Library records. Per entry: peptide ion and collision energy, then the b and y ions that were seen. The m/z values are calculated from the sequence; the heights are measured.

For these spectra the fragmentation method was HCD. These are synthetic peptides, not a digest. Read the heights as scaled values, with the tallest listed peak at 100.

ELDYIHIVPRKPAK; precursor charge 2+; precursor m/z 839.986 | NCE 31
147.113   4 = y1, 218.150   1 = y2, 243.134   7 = b2, 315.203   22 = y3, 358.161   39 = b3, 443.298   6 = y4, 521.224   36 = b4, 523.335   58 = y9++
579.877   16 = y10++, 599.399   5 = y5, 634.308   12 = b5, 661.409   22 = y11++, 682.888   3 = b11++, 696.452   97 = y6, 718.922   11 = y12++, 766.933   14 = b13++
771.367   51 = b6, 775.464   7 = y13++, 795.520   87 = y7, 884.451   70 = b7, 908.604   71 = y8, 983.520   27 = b8, 1045.663   100 = y9, 1158.747   13 = y10
1236.674   3 = b10, 1321.810   2 = y11, 1364.769   8 = b11, 1436.837   2 = y12

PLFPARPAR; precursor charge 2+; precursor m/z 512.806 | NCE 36
175.119   71 = y1, 211.144   100 = b2, 334.204   32 = y6++, 343.209   17 = y3, 358.213   12 = b3, 407.738   32 = y7++, 464.280   12 = y8++, 667.400   46 = y6
682.404   3 = b6, 814.468   20 = y7, 850.493   10 = b8, 927.552   9 = y8

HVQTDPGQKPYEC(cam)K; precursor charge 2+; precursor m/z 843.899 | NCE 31
237.135   54 = b2, 307.143   20 = y2, 365.193   9 = b3, 436.186   6 = y3, 466.241   7 = b4, 581.268   83 = b5, 696.302   45 = y5, 775.369   6 = y13++
824.397   12 = y6, 863.401   6 = b8, 991.496   18 = b9, 1106.530   100 = y9, 1221.557   9 = y10, 1251.612   5 = b11, 1322.604   9 = y11, 1380.654   5 = b12
1450.663   27 = y12, 1549.732   7 = y13

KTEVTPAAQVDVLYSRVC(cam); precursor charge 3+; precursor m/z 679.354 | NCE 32
179.048   27 = y1, 230.150   2 = b2, 278.117   10 = y2, 328.684   4 = b6++, 342.660   2 = y5++, 359.193   2 = b3, 364.203   9 = b7++, 399.202   2 = y6++
399.721   20 = b8++, 434.218   13 = y3, 458.261   15 = b4, 463.751   12 = b9++, 513.285   8 = b10++, 521.250   42 = y4, 559.309   29 = b5, 570.798   10 = b11++
620.333   5 = b12++, 676.875   1 = b13++, 684.313   100 = y5, 727.398   33 = b7, 739.377   1 = y13++, 797.397   63 = y6, 798.436   36 = b8, 879.973   5 = b16++
896.466   19 = y7, 926.494   27 = b9, 929.507   3 = b17++, 1011.493   35 = y8, 1025.563   3 = b10, 1110.561   9 = y9, 1140.589   15 = b11, 1239.658   4 = b12

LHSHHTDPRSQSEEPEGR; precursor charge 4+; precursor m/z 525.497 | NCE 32
175.119   2 = y1, 229.622   12 = y4++, 232.140   11 = y2, 251.150   15 = b2, 306.654   1 = b5++, 338.182   1 = b3, 361.183   3 = y3, 414.691   12 = b7++
458.236   29 = y4, 475.241   3 = b4, 504.903   4 = b13+++, 542.249   4 = y14+++, 547.917   5 = b14+++, 587.278   6 = y5, 616.945   5 = y16+++, 636.302   100 = y11++
662.632   4 = y17+++, 693.816   3 = y12++, 744.340   5 = y13++, 756.851   5 = b13++, 803.353   1 = y7, 812.869   7 = y14++, 821.372   4 = b14++, 828.375   4 = b7

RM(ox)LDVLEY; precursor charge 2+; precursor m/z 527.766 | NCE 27
182.081   88 = y1, 266.631   2 = b4++, 311.124   10 = y2, 316.165   3 = b5++, 372.707   3 = b6++, 417.228   1 = b3, 424.208   2 = y3, 437.229   4 = b7++
532.255   19 = b4, 631.323   86 = b5, 744.407   100 = b6, 873.450   79 = b7

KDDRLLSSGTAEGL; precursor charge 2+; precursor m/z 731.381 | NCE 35
132.102   80 = y1, 189.123   100 = y2, 244.129   21 = b2, 318.166   18 = y3, 359.156   23 = b3, 458.248   9 = b8++, 486.759   21 = b9++, 537.283   74 = b10++
572.801   52 = b11++, 628.341   37 = b5, 637.323   38 = b12++, 665.833   31 = b13++, 741.425   57 = b6, 828.457   25 = b7, 915.489   16 = b8, 972.511   40 = b9
1073.559   37 = b10, 1144.596   46 = b11, 1218.632   11 = y12, 1273.638   34 = b12, 1330.660   12 = b13

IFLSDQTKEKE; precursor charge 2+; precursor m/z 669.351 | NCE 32
148.060   7 = y1, 261.160   100 = b2, 276.155   12 = y2, 374.244   8 = b3, 405.198   5 = y3, 439.217   2 = y7++, 461.276   3 = b4, 482.733   9 = y8++
533.293   13 = y4, 539.275   30 = y9++, 612.809   29 = y10++, 634.341   12 = y5, 762.399   12 = y6, 877.426   21 = y7, 964.458   87 = y8, 1062.547   7 = b9
1077.542   94 = y9, 1224.611   23 = y10

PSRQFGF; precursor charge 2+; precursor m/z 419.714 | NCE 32
166.086   35 = y1, 185.092   3 = b2, 223.108   16 = y2, 235.130   5 = b4++, 308.664   3 = b5++, 337.174   4 = b6++, 341.193   11 = b3, 469.252   15 = b4
616.320   9 = b5, 654.336   13 = y5, 673.342   27 = b6, 741.368   100 = y6

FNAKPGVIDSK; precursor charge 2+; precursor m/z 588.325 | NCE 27
234.145   47 = y2, 262.119   34 = b2, 333.156   25 = b3, 349.172   9 = y3, 358.203   1 = y7++, 422.250   2 = y8++, 457.769   5 = y9++, 461.251   6 = b4
462.256   7 = y4, 471.756   1 = b9++, 514.790   18 = y10++, 558.303   2 = b5, 561.324   1 = y5, 618.346   4 = y6, 714.393   4 = b7, 715.398   100 = y7
827.477   4 = b8, 843.493   12 = y8, 914.531   18 = y9, 942.504   28 = b9, 1028.573   2 = y10, 1029.536   4 = b10

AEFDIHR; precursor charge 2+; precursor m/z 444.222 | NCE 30
175.119   33 = y1, 201.087   48 = b2, 270.648   6 = y4++, 312.178   27 = y2, 344.182   26 = y5++, 408.704   3 = y6++, 425.262   53 = y3, 463.182   2 = b4
540.289   55 = y4, 687.357   100 = y5, 816.400   10 = y6